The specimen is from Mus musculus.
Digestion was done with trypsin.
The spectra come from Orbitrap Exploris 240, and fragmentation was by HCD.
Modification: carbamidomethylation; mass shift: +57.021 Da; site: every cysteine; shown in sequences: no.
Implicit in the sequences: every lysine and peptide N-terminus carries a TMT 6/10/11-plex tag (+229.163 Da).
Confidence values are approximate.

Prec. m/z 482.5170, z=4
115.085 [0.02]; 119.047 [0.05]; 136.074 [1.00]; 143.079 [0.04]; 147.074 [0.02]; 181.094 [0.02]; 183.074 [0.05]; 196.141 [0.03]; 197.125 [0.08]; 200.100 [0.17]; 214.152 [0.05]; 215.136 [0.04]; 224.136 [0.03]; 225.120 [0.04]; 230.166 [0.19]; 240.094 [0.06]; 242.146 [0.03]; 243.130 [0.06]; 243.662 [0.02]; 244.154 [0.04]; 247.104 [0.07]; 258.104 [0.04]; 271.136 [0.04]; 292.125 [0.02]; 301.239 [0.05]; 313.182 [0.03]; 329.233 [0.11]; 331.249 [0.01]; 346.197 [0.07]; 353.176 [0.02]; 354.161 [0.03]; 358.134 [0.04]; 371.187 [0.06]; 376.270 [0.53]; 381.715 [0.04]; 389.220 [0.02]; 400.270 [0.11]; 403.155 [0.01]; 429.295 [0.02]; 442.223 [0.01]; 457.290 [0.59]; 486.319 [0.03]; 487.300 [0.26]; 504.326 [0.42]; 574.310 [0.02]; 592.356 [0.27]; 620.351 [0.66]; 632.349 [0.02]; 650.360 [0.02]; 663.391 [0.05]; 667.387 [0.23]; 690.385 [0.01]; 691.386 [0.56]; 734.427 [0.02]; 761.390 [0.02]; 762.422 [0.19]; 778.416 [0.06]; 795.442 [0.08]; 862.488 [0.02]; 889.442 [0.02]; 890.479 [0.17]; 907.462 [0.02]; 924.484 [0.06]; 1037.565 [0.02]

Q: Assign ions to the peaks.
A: 115.085 [int. AA-CO]; 136.074 [imm(Y)]; 143.079 [int. AA]; 200.100 [int. AQ]; 214.152 [int. QL-CO]; 215.136 [int. LE-CO]; 225.120 [int. LE-H2O]; 230.166 [tag ion]; 240.094 [int. EQ-H2O]; 242.146 [int. QL]; 243.130 [int. LE]; 244.154 [y2-NH3²⁺]; 258.104 [int. EQ]; 271.136 [int. AAQ]; 292.125 [int. QY]; 301.239 [a1]; 313.182 [int. AQL]; 329.233 [b1]; 353.176 [int. QLE-H2O]; 371.187 [int. QLE]; 376.270 [y1]; 400.270 [b2]; 429.295 [a3]; 442.223 [int. AQLE]; 457.290 [b3]; 486.319 [y2-H2O]; 487.300 [y2-NH3]; 504.326 [y2]; 574.310 [y7-H2O²⁺]; 592.356 [a4]; 620.351 [b4]; 650.360 [y3-NH3]; 663.391 [a5]; 667.387 [y3]; 691.386 [b5]; 734.427 [a6]; 762.422 [b6]; 778.416 [y4-NH3]; 795.442 [y4]; 862.488 [a7]; 890.479 [b7]; 907.462 [y5-NH3]; 924.484 [y5]; 1037.565 [y6]

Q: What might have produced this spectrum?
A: VAGYAAQLEQYQK (near certain)

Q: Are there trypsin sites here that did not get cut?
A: No, none.

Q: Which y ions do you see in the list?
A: y1, y2, y3, y4, y5 and y6.

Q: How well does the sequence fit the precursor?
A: Theory gives m/z 482.5227; the error is then -11.8 ppm.

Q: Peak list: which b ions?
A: b1, b2, b3, b4, b5, b6 and b7.